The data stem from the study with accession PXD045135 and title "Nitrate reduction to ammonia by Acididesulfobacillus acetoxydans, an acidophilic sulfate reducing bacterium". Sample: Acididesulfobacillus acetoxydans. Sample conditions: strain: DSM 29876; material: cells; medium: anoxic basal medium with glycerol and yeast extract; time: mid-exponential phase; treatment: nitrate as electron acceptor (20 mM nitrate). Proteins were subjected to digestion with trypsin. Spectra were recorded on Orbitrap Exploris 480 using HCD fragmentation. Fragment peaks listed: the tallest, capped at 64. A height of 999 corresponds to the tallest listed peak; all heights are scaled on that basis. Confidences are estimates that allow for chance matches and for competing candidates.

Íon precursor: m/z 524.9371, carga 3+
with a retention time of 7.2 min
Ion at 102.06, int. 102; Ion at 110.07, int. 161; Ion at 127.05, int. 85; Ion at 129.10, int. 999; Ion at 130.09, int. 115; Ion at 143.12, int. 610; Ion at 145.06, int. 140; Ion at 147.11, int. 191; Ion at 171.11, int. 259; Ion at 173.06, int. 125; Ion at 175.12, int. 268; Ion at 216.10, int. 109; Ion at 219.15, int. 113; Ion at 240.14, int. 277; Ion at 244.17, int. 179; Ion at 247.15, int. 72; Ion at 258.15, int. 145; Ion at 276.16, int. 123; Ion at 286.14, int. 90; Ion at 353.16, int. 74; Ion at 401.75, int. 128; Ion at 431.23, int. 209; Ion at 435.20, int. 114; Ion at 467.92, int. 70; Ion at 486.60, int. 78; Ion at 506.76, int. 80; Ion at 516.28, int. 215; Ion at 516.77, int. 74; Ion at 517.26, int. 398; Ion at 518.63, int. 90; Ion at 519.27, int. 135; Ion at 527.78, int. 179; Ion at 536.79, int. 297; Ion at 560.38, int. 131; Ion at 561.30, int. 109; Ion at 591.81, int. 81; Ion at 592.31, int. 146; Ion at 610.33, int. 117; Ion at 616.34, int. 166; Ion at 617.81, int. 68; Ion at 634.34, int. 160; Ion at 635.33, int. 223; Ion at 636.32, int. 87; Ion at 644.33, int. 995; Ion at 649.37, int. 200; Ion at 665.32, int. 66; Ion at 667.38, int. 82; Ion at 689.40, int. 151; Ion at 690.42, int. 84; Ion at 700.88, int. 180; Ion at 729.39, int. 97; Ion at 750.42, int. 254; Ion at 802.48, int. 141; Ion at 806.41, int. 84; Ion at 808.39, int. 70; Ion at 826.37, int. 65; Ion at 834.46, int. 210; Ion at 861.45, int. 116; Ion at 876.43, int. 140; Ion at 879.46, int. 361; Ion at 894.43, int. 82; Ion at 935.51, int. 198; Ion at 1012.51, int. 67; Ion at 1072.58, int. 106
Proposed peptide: DGLSQHTSITKEEK
Assignment confidence: 0.99
Molecular formula: C65H109N19O26 | Bonds covered: 10 of 13 | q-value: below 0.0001 | Source protein: PrkA serine protein kinase C-terminal domain (DEACI_1900, A0A8S0XBH5) | Residues: 443-456 | Taxon: Acididesulfobacillus acetoxydans | Precursor neutral mass: 1571.789 Da | Order not shown by the fragments: S4-Q5, T10-E12
Annotation:
mz,ion
102.06,imm. E
110.07,imm. H
129.10,y1-H2O
130.09,y1-NH3
145.06,a2
147.11,y1
173.06,b2
258.15,a3
276.16,y2
286.14,b3
353.16,int SQH
486.60,y13^3+
516.28,y4-NH3
527.78,y9-H2O^2+
536.79,y9^2+
591.81,y10-H2O^2+
592.31,y10-NH3^2+
616.34,y5-H2O
634.34,y5
635.33,y11-H2O^2+
644.33,y11^2+
700.88,y12^2+
729.39,y13^2+
826.37,b8
834.46,y7
935.51,y8
1072.58,y9